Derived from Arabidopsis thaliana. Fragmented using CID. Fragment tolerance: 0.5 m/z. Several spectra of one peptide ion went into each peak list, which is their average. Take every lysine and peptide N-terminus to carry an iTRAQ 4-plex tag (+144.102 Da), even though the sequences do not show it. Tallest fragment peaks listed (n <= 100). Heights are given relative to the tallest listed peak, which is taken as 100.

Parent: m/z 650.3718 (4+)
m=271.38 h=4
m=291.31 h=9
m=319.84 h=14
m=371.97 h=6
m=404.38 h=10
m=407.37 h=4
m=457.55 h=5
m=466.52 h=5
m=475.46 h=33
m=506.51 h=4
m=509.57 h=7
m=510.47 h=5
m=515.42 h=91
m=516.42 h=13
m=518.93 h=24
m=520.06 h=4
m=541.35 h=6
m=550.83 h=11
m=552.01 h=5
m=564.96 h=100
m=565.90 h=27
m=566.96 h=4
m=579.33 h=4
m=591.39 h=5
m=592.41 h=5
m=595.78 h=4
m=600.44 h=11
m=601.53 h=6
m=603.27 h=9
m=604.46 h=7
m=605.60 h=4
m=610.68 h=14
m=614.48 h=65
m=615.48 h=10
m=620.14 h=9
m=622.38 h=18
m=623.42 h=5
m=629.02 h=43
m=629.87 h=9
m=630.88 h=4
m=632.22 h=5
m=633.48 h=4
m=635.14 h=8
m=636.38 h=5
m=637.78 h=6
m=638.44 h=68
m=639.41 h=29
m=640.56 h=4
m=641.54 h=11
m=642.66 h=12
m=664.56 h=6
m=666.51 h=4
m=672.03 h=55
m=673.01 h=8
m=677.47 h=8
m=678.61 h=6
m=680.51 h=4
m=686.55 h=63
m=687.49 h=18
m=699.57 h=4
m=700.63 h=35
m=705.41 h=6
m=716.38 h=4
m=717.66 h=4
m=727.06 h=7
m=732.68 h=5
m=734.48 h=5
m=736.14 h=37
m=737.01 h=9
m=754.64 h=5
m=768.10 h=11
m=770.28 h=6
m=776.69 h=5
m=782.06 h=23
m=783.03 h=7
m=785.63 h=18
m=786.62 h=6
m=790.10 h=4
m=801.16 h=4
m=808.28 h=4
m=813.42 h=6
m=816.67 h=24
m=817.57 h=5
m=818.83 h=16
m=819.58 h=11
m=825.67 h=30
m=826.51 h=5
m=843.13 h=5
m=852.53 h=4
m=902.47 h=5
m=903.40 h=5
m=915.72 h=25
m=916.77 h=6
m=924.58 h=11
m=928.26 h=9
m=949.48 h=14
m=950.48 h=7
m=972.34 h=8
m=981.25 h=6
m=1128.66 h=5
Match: WKPLTDVVDGYSPTLPHLK, 0.99
Elemental formula: C114[13C]9H192N27[15N]3O31 | Bond coverage: 16 of 18 | Source protein: Ferredoxin-dependent glutamate synthase 1, chloroplastic/mitochondrial (GLU1, Q9ZNZ7) | Order taken from the database: W1-K2, P3-L4
Peak assignments: b7^2 at 564.96 | b6^2 at 515.42 | y4 at 638.44 | b8^2 at 614.48 | y11^2 at 686.55 | b9^2 at 672.03 | y10^2 at 629.02 | y12^2 at 736.14 | b10^2 or b3 at 700.63 | y7^2 at 475.46 | b12^2 at 825.67 | y4 isotope at 639.41 | b14-18^2 at 915.72 | b12-18^2 at 816.67 | y8^2 at 518.93 | b11^2 at 782.06 | y13^2 at 785.63 | y7 at 949.48 | y4^2 at 319.84 | y9^2 at 600.44 | b14^2 at 924.58 | y2 at 404.38 | y1 at 291.31 | b2 at 603.27 | y11-18^2 at 677.47 | y7 isotope at 950.48 | b4 at 813.42 | y3 at 541.35 | y14^2 at 843.13 | b7 at 1128.66 | y6 at 852.53